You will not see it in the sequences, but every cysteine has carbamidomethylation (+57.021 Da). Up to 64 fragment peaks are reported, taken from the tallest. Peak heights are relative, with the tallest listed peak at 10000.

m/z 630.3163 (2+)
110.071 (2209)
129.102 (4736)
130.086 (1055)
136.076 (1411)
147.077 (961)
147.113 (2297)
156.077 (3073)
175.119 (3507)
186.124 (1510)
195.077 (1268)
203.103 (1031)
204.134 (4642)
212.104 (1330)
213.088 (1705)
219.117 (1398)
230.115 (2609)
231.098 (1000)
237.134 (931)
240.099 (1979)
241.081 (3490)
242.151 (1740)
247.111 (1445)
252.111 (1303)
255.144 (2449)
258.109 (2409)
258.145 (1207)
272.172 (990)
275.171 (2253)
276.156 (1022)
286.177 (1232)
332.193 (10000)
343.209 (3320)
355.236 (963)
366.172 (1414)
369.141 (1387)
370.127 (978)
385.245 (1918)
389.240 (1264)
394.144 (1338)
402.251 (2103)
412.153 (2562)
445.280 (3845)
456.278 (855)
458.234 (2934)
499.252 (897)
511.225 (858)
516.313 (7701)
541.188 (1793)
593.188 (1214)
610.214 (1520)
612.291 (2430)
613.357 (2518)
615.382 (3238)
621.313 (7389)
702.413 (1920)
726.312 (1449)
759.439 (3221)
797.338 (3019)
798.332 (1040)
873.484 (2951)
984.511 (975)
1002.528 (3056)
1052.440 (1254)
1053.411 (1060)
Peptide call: QEENGSVAIGAGK [99%]
Mods: none; Monoisotopic mass: 1258.6153 Da; Precursor mass error: +2.1 ppm; Matched intensity: 59%; Bond coverage: 11 of 12; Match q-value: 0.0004; Protein's organism: Danio rerio; Neutral mass: 1258.618 Da
Identified fragments: 147.11 = y1, 204.13 = y2, 275.17 = y3, 332.19 = y4, 445.28 = y5, 516.31 = y6, 615.38 = y7, 702.41 = y8, 759.44 = y9, 873.48 = y10, 1002.53 = y11, 258.11 = b2, 129.10 = y1-H2O, 130.09 = y1-NH3, 186.12 = y2-H2O, 258.15 = y3-NH3, 984.51 = y11-H2O, 240.10 = b2-H2O, 241.08 = b2-NH3, 369.14 = b3-H2O, 370.13 = b3-NH3, 541.19 = b5-NH3, 726.31 = b7-H2O, 797.34 = b8-H2O, 798.33 = b8-NH3, 230.12 = a2, 621.31 = p-H2O^2, 242.15 = AIG internal

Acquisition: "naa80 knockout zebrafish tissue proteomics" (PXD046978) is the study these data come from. Organism of origin: Danio rerio. The sample: material: gut; genotype: wild type. Proteolysis was carried out with trypsin. Mass spectrometer: Orbitrap Exploris 480. Fragmentation method: HCD.